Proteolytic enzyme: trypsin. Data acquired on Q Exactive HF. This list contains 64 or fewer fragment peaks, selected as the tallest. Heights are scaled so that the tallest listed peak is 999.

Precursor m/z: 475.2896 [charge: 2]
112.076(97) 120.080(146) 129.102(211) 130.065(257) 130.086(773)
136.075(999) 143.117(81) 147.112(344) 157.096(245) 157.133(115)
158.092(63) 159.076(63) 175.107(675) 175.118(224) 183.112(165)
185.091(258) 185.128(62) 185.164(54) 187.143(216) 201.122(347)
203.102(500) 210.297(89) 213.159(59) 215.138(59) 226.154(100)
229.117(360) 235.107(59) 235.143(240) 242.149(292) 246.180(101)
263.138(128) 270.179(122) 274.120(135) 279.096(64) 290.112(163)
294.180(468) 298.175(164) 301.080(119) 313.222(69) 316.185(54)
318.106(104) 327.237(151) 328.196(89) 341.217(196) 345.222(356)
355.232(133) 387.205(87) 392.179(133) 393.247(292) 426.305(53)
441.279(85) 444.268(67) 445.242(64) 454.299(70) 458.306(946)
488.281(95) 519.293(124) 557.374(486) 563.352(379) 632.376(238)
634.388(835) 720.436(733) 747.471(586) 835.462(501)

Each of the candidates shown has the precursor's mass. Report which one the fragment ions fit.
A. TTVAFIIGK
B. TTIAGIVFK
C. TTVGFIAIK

(B)
The number of matched b and y ions is 3 for A, 8 for B and 3 for C.

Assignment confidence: 0.99
Annotation: y1 = 147.11 | y2 = 294.18 | y3 = 393.25 | y5 = 563.35 | y6 = 634.39 | y7 = 747.47 | b2 = 203.10 | b3 = 316.19 | y1-H2O = 129.10 | y1-NH3 = 130.09 | b2-H2O = 185.09 | b3-H2O = 298.18 | a2 = 175.11 | int(IAG) = 242.15 | int(GIV) = 270.18 | int(AGIV) = 341.22 | int(IAGI) = 355.23 | imm. F = 120.08